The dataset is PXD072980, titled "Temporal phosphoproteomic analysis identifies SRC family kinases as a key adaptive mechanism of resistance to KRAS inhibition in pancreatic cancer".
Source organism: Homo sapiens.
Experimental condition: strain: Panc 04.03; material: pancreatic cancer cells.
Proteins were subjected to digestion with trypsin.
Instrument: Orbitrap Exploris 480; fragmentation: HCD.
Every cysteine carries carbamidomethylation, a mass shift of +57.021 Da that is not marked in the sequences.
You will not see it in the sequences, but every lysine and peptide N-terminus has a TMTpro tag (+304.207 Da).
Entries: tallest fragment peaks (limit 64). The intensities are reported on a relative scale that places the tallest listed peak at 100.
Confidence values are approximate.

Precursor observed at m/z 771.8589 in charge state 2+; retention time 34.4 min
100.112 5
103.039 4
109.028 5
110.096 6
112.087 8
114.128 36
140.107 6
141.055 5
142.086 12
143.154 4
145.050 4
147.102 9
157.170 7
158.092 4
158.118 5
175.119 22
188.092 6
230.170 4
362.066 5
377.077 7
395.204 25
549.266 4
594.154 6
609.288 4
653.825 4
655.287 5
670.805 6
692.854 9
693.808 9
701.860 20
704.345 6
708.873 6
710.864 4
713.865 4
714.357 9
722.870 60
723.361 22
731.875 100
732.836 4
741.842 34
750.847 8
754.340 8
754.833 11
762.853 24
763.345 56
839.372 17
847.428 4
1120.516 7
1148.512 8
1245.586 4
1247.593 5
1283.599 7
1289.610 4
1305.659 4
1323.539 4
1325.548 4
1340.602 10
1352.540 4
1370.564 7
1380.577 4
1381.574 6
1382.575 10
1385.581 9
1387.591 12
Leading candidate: Y[Phospho]RPSMEGYR [0.99]
Theoretical neutral mass: 1541.7023 Da | Mass error: +0.6 ppm | Cleavages seen: 4 of 8 | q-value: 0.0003 | Organism: Homo sapiens | Order taken from the database: Y1-R2, P3-S4, M5-E6, G7-Y8
Ions assigned: 112.087 = Imm-R-NH3; 158.092 = y1-NH3; 175.119 = y1; 395.204 = y3; 655.287 = y5; 704.345 = b2; 722.870 = precursor-H3PO4^2; 762.853 = precursor-H2O^2; 763.345 = precursor-NH3^2; 839.372 = y7; 1120.516 = a6; 1148.512 = b6